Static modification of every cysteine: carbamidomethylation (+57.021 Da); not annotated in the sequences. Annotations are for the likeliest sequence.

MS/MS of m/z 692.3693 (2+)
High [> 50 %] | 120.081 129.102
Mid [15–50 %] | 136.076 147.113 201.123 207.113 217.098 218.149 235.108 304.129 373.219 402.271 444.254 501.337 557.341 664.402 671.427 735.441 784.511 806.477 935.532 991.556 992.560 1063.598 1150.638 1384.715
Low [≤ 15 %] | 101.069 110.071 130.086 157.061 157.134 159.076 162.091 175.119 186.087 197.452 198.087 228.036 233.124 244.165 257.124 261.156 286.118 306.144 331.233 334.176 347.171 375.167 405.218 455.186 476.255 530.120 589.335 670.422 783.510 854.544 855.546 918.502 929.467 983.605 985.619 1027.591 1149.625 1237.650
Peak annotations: 120.081: F immonium, 129.102: y1-H2O, 130.086: y1-NH3, 136.076: Y immonium, 147.113: y1, 159.076: SA internal, 186.087: GQ internal, 201.123: y2-NH3, 207.113: a2, 217.098: b2-H2O, 218.149: y2, 235.108: b2, 257.124: AGQ internal, 304.129: b3-H2O, 306.144: AAY internal, 331.233: y3, 334.176: AYV internal, 375.167: b4-H2O, 402.271: y4, 501.337: y5, 664.402: y6, 735.441: y7, 806.477: y8, 991.556: y10, 1149.625: y12
Peptide call: FSSAGQAAYVALAK 0.99
Modified residues: none; Calculated mass: 1382.7194 Da; Intensity explained: 60%; Taxon: Sordaria macrospora; Neutral mass: 1382.724 Da

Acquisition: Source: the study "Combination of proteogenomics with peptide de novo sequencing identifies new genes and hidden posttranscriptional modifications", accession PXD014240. Sample species: Sordaria macrospora. Recorded for this sample: strain: R19027 (wild type); genotype: wild type; genome: PRJNA391581; material: mycelium; time: 7 days; medium: BMM liquid medium; method: trypsin digestion, pH 8. Digested with trypsin.